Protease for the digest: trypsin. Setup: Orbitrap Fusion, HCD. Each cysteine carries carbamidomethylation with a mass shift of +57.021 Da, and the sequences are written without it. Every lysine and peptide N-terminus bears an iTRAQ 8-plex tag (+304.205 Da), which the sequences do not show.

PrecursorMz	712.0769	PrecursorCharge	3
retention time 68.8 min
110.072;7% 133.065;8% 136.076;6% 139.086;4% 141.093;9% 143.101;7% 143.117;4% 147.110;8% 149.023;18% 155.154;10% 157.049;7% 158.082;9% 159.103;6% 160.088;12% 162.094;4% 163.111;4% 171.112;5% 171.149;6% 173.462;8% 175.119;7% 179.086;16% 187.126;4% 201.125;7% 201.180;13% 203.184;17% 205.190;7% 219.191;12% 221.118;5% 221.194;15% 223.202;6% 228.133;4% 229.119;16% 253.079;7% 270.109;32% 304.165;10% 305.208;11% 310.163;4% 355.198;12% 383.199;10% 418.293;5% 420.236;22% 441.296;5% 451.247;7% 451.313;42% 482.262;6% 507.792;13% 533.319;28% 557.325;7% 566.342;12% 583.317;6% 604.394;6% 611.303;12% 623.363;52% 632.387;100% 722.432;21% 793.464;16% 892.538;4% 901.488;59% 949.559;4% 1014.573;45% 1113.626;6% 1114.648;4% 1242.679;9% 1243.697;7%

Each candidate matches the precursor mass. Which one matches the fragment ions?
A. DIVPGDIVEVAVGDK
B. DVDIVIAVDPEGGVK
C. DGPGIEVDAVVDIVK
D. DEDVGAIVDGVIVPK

A. The number of matched b and y ions is 13 for A, 3 for B, 2 for C and 3 for D.

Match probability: 99%
Ions assigned:
- 632.387: b3
- 901.488: b6
- 623.363: y3
- 1014.573: b7
- 451.313: y1
- 270.109: internal PGD
- 533.319: b2
- 420.236: b1
- 722.432: y4
- 793.464: y5
- 229.119: internal DI
- 566.342: y2
- 611.303: internal PGDIVE
- 305.208: intact tag
- 1242.679: b9
- 1113.626: b8
- 604.394: a3
- 171.112: internal VA
- 143.117: internal VA-CO
- 892.538: y6
- 228.133: internal AVG